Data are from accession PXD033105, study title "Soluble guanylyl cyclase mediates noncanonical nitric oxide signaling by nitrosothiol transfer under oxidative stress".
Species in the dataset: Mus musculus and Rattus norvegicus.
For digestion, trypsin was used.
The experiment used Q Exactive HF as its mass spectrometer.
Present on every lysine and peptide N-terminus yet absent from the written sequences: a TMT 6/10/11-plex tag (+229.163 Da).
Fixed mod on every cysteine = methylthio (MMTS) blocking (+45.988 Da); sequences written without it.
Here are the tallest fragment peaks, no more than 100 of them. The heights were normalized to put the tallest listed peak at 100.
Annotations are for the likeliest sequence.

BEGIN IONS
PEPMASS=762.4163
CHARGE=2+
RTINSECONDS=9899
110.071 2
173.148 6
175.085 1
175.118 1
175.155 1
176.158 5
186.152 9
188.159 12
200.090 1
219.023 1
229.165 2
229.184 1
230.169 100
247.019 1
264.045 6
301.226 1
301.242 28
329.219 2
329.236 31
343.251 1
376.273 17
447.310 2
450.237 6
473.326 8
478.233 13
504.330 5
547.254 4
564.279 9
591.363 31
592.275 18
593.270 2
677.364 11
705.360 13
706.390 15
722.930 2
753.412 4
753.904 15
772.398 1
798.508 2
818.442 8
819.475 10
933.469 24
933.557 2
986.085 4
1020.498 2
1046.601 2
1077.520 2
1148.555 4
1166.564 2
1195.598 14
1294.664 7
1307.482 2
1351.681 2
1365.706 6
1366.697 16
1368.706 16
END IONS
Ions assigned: {"376.273": "y1 +K", "447.310": "y2 +A", "504.330": "y3 +G", "591.363": "y4 +S", "706.390": "y5 +D", "819.475": "y6 +I", "1046.601": "y8 +NL", "1195.598": "y9 +C", "329.236": "b1 +V", "478.233": "b2 +C", "592.275": "b3 +N", "705.360": "b4 +L", "818.442": "b5 +I", "933.469": "b6 +D", "1020.498": "b7 +S", "1077.520": "b8 +G", "1148.555": "b9 +A", "301.242": "a1", "450.237": "a2", "564.279": "a3", "677.364": "a4", "753.412": "p-H2O 2+", "753.904": "p-NH3 2+", "264.045": "int CN", "230.169": "intact tag"}
Proposed peptide: VCNLIDSGAK 0.99
Modified residues: only the fixed ones | Chemical formula: C59[13C]8H116N14[15N]2O19S2 | Calculated mass: 1522.8253 Da | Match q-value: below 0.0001 | Species: Rattus norvegicus | Order not fixed by the main ion series: none